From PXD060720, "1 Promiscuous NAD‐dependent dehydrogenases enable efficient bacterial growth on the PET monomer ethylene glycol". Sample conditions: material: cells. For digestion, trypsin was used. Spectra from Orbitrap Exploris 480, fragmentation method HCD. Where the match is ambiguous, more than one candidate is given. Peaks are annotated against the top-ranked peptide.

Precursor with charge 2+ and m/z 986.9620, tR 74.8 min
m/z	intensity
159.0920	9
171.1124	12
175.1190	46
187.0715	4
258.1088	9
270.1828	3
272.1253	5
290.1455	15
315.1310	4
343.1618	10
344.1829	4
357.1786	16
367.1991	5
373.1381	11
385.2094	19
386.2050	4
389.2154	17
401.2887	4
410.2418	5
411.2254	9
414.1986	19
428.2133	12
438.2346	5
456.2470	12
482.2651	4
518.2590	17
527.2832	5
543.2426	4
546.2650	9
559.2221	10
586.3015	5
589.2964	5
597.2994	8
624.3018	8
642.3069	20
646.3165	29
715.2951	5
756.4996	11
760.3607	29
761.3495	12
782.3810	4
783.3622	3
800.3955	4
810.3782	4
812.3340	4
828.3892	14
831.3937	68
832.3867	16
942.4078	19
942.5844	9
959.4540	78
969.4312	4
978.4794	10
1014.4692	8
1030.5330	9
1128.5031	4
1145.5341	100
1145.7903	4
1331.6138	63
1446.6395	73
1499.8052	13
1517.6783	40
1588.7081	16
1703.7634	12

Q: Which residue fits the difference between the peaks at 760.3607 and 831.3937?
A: Peak-to-peak difference 71.0330; matches alanine (A), residue mass 71.0371.

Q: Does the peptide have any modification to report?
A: None.

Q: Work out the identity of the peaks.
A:
m/z 175.12: y1 +R
m/z 290.15: y2 +D
m/z 389.22: y3 +V
m/z 518.26: y4 +E
m/z 589.30: y5 +A
m/z 646.32: y6 +G
m/z 760.36: y7 +N
m/z 831.39: y8 +A
m/z 959.45: y9 +Q
m/z 1145.53: y10 +W
m/z 1331.61: y11 +W
m/z 1446.64: y12 +D
m/z 1517.68: y13 +A
m/z 1588.71: y14 +A
m/z 1703.76: y15 +D
m/z 171.11: b2 +LG
m/z 270.18: b3 +V
m/z 385.21: b4 +D
m/z 456.25: b5 +A
m/z 527.28: b6 +A
m/z 642.31: b7 +D
m/z 828.39: b8 +W
m/z 1014.47: b9 +W
m/z 1128.50: y10-NH3
m/z 367.20: b4-H2O
m/z 438.23: b5-H2O
m/z 624.30: b7-H2O
m/z 810.38: b8-H2O
m/z 800.40: a8
m/z 187.07: int(DA)
m/z 258.11: int(DAA)
m/z 272.13: int(GVD)
m/z 343.16: int(GVDA)
m/z 357.18: int(VDAA)
m/z 373.14: int(DAAD)
m/z 159.09: W immonium

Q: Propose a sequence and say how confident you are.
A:
  LGVDAADWWQANGAEVDR - secure, 99%